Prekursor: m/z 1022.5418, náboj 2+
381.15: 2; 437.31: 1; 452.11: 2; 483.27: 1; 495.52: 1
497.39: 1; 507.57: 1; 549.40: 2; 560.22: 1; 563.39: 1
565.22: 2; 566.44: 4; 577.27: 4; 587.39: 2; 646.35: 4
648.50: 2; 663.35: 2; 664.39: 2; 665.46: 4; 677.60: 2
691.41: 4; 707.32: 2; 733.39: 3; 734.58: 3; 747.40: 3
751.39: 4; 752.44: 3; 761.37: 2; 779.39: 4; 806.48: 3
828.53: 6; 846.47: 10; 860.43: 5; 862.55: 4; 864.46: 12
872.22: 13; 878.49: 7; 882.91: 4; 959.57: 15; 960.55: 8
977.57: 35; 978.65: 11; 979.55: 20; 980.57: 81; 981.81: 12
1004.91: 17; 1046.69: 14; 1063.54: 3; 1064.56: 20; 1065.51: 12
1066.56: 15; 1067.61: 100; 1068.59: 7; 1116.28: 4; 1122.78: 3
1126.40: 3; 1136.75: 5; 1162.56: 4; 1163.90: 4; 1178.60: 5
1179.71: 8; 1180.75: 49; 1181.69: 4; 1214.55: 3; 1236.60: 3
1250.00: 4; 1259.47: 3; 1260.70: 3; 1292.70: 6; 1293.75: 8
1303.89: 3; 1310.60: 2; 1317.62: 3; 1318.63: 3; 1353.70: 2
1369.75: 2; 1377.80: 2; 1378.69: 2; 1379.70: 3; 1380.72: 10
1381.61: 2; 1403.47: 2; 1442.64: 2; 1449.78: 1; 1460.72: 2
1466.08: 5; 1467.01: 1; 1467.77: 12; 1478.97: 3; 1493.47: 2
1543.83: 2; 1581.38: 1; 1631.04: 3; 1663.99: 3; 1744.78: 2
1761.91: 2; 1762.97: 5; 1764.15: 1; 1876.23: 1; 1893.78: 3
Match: VVSQYSSLLSPMSVNAVMK[Label:2H(4)]
Reliability: secure, 99%
Molecular formula: C89H146[2H]4N22O28S2 | Precursor error: +0.4 ppm | Share of listed intensity explained: 64% | Backbone bonds with an ion: 11 of 18 | Taxon: Homo sapiens | Order not fixed by the main ion series: V1-Y5, P11-M12, N15-A16, M18-K19
Peak annotations:
  1067.61 y(10)
  980.57 y(9)
  1180.75 y(11)
  977.57 b(9)
  1064.56 b(10)
  959.57 b(9)-H2O
  1046.69 b(10)-H2O
  1467.77 y(14)
  864.46 b(8)
  1065.51 b(10) isotope
  978.65 b(9) isotope
  846.47 b(8)-H2O
  1380.72 y(13)
  1293.75 y(12)
  1068.59 y(10) isotope
  1292.70 b(12)
  1762.97 b(17)
  566.44 y(5)
  577.27 b(5)
  646.35 b(6)-H2O
  665.46 y(6)
  1181.69 y(11) isotope
  751.39 b(7)
  1379.70 b(13)
  1663.99 b(16)
  752.44 y(7)
  733.39 b(7)-H2O
  1460.72 b(14)-H2O
  664.39 b(6)
  1381.61 y(13) isotope
  1449.78 y(14)-H2O
  1764.15 b(17) isotope

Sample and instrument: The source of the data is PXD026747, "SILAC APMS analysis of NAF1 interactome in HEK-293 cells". Source organism: Homo sapiens. Sample details: strain: Flp-In T-REx 293; material: cells; time: 3 h induction. Proteins were proteolysed with trypsin. What were the spectra measured on? LTQ Orbitrap Elite. Fragments were measured at unit resolution, so match them within 0.5 m/z.